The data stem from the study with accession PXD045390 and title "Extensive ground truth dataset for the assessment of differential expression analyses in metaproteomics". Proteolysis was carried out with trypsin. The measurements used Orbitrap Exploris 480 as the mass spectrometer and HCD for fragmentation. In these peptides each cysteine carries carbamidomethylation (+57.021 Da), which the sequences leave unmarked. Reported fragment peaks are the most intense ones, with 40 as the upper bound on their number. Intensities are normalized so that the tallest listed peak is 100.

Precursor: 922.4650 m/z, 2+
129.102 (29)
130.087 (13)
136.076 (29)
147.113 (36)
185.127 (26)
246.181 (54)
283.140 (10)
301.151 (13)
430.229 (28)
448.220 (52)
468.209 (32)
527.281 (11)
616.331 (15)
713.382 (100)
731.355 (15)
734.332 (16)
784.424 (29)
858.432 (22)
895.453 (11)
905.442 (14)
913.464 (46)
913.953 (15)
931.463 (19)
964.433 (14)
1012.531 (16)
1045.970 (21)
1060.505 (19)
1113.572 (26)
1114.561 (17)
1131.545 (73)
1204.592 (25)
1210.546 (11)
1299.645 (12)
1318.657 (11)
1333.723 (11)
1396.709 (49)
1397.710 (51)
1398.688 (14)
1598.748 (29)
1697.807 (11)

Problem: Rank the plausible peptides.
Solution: KGDFPWTVEAPPASDVK [99%]

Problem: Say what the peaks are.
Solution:
129.102: y1-H2O
130.087: y1-NH3
147.113: y1
246.181: y2
283.140: b3-H2O
301.151: b3
430.229: y4-H2O
448.220: b4
468.209: internal PPASD
616.331: y6
713.382: y7
731.355: b6
784.424: y8
895.453: y9-H2O
913.464: y9
913.953: prec-NH3++
931.463: b8
1012.531: y10
1060.505: b9
1113.572: y11
1131.545: b10
1299.645: y12
1598.748: b15
1697.807: b16